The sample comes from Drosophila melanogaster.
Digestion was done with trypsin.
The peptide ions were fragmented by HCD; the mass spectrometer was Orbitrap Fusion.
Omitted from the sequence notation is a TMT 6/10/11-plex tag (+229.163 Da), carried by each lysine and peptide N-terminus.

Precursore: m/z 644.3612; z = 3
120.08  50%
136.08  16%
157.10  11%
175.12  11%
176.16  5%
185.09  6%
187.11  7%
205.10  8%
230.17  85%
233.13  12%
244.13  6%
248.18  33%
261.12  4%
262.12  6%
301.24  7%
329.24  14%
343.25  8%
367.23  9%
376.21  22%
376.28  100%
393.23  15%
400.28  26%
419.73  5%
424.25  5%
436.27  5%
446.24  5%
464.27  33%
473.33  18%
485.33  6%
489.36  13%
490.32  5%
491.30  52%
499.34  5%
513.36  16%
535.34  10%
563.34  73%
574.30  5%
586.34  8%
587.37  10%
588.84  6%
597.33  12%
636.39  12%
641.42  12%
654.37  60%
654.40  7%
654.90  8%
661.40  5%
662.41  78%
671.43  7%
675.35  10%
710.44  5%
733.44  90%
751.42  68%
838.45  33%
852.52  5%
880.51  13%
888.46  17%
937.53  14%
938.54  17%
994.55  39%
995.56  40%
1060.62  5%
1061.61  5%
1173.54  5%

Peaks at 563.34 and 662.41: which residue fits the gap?
The gap equals 99.07 and corresponds to valine (V), which has a residue mass of 99.07.

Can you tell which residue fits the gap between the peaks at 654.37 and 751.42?
It works out to 97.05, which fits proline (P) (residue mass 97.05).

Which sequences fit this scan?
YAVVAFGGVSPYDK
Confidence: 0.99
Close rivals: none

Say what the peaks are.
120.08 immonium F, 136.08 immonium Y, 157.10 int. GV, 185.09 int. SP, 187.11 int. VS, 205.10 int. FG, 230.17 cleaved tag, 233.13 int. PY-CO, 244.13 int. GVS, 261.12 int. PY, 262.12 int. FGG, 376.21 y4 2+, 376.28 y1, 393.23 b1, 419.73 y5 2+, 436.27 a2, 464.27 b2, 491.30 y2, 535.34 a3, 563.34 b3, 654.37 y3, 662.41 b4, 733.44 b5, 751.42 y4, 838.45 y5, 852.52 a6, 880.51 b6, 937.53 b7, 994.55 b8, 995.56 b8 iso1